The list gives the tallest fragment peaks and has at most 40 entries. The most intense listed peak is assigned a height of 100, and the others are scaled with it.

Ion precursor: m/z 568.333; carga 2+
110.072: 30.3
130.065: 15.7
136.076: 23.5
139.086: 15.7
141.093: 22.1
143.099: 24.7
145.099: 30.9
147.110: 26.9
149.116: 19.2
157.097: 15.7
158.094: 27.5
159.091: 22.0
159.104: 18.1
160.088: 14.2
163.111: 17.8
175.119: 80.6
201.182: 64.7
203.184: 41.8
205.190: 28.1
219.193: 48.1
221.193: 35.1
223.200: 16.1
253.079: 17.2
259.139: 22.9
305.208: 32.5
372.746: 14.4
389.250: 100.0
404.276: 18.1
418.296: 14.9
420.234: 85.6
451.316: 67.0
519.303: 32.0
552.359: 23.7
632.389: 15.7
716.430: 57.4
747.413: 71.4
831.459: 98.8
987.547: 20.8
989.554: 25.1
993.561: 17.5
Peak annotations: 175.119 [y1], 389.250 [y3], 716.430 [y6], 420.234 [b1], 519.303 [b2], 747.413 [b4], 158.094 [y1-NH3], 259.139 [y2-NH3]
Best candidate: (+304.21)-DVDILTR
Confidence in the match: weak
Also possible: (+304.21)-DVIDLTR [very weak]
These differ by one swap of neighbours.

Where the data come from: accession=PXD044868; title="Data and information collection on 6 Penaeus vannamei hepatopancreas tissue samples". Taxonomy: Penaeus vannamei. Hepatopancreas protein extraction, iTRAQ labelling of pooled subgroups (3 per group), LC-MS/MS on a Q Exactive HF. Conditions of this sample: material: hepatopancreas; treatment: white spot syndrome virus infection; time: 12 h post infection. Enzymatic digestion was performed using trypsin. Instrument for these spectra: Q Exactive HF.